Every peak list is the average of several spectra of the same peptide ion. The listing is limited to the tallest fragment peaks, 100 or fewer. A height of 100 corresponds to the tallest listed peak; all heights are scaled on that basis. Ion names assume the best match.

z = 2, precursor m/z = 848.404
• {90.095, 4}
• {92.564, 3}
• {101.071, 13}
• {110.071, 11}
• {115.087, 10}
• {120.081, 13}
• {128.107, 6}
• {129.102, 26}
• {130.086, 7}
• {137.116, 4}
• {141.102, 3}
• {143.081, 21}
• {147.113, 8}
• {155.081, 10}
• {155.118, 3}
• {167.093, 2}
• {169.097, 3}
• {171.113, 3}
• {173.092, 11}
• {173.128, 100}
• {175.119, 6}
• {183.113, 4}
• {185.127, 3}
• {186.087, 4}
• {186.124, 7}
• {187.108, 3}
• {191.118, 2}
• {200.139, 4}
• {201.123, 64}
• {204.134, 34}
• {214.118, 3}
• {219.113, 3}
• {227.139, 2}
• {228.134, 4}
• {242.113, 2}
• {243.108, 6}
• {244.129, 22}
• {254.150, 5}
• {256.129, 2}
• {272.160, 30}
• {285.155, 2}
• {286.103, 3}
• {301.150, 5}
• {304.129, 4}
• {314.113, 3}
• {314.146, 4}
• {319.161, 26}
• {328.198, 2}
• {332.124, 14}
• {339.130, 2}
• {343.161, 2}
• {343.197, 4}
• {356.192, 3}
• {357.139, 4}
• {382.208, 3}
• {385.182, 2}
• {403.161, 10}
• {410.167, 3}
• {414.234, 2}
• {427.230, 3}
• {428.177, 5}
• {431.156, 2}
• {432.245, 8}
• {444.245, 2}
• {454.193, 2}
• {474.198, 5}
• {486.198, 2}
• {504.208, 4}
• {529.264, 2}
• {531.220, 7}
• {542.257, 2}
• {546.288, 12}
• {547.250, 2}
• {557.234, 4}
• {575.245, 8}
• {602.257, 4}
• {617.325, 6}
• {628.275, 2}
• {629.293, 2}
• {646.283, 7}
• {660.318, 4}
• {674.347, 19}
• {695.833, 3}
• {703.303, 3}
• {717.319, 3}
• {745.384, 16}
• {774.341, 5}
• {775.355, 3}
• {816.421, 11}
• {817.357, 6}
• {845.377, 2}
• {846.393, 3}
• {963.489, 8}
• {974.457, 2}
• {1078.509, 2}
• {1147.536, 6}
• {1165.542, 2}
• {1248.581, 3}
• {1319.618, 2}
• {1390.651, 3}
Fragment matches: AA-CO internal 115.09, F immonium 120.08, y1-H2O 129.10, y1-NH3 130.09, AA internal 143.08, y1 147.11, VA internal 171.11, a2 173.13, b2-H2O 183.11, AN internal 186.09, y2-H2O 186.12, y2-NH3 187.11, FA-CO internal 191.12, NI-CO internal 200.14, b2 201.12, y2 204.13, FA internal 219.11, NI internal 228.13, GAN internal 243.11, b3-H2O 254.15, b3 272.16, y3-H2O 301.15, AGAN internal 314.15, y3 319.16, NID internal 343.16, b4 343.20, GANI internal 356.19, y4-H2O 414.23, y4 432.25, y5-NH3 529.26, y5 546.29, y6 617.33, y7 674.35, y8 745.38, y9 816.42, y10 963.49, y11 1078.51, y12-H2O 1147.54, y12 1165.54
Sequences that fit:
1) TVAAM(cam)SDFAAGANIDGK (prob. 99%)
Modified residues: carbamidomethylation on M5; Matched intensity: 65%; Order not shown by the fragments: T1-V2

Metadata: Sample origin: Escherichia coli. MS2 fragmentation method: HCD.